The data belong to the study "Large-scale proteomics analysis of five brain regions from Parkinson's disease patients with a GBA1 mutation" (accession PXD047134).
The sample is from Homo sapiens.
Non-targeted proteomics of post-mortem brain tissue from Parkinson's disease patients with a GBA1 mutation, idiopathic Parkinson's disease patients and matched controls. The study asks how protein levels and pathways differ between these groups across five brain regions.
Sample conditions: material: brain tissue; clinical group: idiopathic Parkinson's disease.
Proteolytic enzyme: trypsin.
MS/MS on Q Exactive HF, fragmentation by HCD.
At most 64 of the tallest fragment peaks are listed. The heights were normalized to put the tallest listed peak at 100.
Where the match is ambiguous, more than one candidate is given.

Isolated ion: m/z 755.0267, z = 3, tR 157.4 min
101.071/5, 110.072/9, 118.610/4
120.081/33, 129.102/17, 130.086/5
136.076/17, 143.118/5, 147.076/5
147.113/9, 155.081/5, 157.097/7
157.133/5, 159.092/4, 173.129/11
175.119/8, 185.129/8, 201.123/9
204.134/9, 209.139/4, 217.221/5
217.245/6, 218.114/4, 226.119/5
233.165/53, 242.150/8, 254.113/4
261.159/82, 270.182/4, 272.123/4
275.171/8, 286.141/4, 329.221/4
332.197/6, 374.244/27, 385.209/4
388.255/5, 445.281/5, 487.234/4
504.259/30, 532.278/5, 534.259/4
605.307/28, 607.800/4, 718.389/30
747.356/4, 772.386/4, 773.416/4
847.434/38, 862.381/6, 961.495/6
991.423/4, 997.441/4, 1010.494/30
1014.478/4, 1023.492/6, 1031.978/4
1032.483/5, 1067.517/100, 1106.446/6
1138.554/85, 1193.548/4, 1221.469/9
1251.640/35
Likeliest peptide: GVIPSSLFLQDDEDDDELAGK [fairly confident]
Modified residues: none; Chemical formula: C97H151N23O39; Calculated mass: 2262.0540 Da; Precursor error: +1.9 ppm; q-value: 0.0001; Source protein: Wolframin (WFS1, O76024)
Assigned peaks: immonium Q = 101.07, immonium F = 120.08, a2 = 129.10, y1-NH3 = 130.09, y1 = 147.11, b2 = 157.10, y2 = 204.13, b3 = 270.18, y3 = 275.17, y4 = 388.26, y7 = 747.36, y8 = 862.38, y9 = 991.42, y18++ = 997.44, y10 = 1106.45, y11 = 1221.47